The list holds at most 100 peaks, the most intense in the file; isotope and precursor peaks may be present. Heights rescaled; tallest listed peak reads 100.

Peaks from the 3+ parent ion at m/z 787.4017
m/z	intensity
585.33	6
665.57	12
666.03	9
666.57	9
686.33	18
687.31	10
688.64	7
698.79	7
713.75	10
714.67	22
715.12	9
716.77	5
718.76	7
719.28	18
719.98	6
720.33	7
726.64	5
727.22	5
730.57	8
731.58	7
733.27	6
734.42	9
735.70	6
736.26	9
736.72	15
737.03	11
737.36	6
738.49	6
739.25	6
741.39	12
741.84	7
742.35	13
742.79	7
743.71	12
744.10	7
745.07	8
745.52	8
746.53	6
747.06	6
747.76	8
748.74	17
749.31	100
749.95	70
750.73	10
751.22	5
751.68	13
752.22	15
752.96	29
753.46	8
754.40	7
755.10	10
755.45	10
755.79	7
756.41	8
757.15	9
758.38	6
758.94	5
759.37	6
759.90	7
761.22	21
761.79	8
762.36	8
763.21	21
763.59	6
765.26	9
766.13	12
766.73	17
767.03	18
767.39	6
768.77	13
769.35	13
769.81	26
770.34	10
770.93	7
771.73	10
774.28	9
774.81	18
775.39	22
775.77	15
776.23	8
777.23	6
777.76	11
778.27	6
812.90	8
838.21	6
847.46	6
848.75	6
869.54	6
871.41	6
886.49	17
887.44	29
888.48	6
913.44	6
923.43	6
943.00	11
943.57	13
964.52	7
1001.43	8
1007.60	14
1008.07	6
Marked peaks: y15^2 755.45, y18^2 943.00, y19^2 1007.60, b6 736.26, b8 964.52
First choice: FAKEFLDLIDAADATGHADIAR (0.90)
Molecular formula: C105H162N28O34 | Calculated mass: 2359.1808 Da | Intensity explained: 4% | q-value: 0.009 | Order taken from the database: F1-K3, F5-L6, I9-R22

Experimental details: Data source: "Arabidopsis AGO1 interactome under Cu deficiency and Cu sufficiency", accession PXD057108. Origin (species): Arabidopsis thaliana. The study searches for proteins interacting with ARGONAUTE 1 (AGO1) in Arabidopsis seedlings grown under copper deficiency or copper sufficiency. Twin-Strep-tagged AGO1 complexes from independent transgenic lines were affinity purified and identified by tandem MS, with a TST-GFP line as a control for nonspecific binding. Seedlings grown 12 days on Cu-sufficient or Cu-deficient plates; TST-AGO1 complexes purified on Strep-Tactin XT; short SDS-PAGE, in-gel trypsin digestion, C18 desalting; nanoLC C18 60 min gradient, Orbitrap Fusion positive DDA Top50 with CID ion-trap MS/MS. Sample details: strain: Col-0; material: seedlings; time: 12 days growth; extract: Strep-Tactin affinity purification of TST-AGO1 complexes. The digestion used trypsin. How were the spectra acquired? On Orbitrap Fusion, using CID. The fragment scans are low resolution (about ±0.5 m/z).